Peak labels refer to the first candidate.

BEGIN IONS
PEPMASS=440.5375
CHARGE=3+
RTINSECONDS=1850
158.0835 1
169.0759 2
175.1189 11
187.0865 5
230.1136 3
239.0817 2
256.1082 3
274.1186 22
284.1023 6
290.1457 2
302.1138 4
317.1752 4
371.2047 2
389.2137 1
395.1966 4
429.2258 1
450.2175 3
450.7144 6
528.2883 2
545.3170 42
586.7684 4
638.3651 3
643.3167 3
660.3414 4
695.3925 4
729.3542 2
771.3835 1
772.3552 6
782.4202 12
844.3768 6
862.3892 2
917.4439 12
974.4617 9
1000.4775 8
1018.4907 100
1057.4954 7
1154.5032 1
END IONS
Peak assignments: y8 at 1018.4907; y4 at 545.3170; a2 at 274.1186; y7 at 917.4439; y1 at 175.1189; y8-18 at 1000.4775; b2-18 at 284.1023; y6-17 at 772.3552; y7-17(2+) at 450.7144; b2 at 302.1138; y6(2+) at 395.1966; y5 at 660.3414; internal TQ at 230.1136; y5-17 at 643.3167; y7-18(2+) at 450.2175; y4-17 at 528.2883; internal DVR at 371.2047; y2 at 290.1457
Interpretation: DWTQEDVRDR - 99%
Formula: C54H82N18O21
Theoretical neutral mass: 1318.5902 Da
Precursor mass error: +0.4 ppm
Explained intensity: 77%
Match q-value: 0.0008
Source protein: Succinate--CoA ligase [ADP-forming] subunit beta, mitochondrial (LOC113092548, A0A6P6NYX0)
Location: 296-305
Observed mass: 1318.591 Da
Order not fixed by the main ion series: D1-W2, V7-R8

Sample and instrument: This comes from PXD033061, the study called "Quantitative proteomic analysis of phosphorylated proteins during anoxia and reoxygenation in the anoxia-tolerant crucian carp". Sample: Carassius carassius. Brain tissue lysed, acetone-precipitated, reduced, alkylated and trypsin-digested; phosphopeptides enriched on TiO2; nano-LC C18 50 cm, 180 min gradient; Q Exactive data-dependent top-10 HCD, label-free quantitation. Conditions of this sample: material: brain; extract: phosphopeptides (TiO2 enrichment). Proteins were subjected to digestion with trypsin. MS instrument: Q Exactive.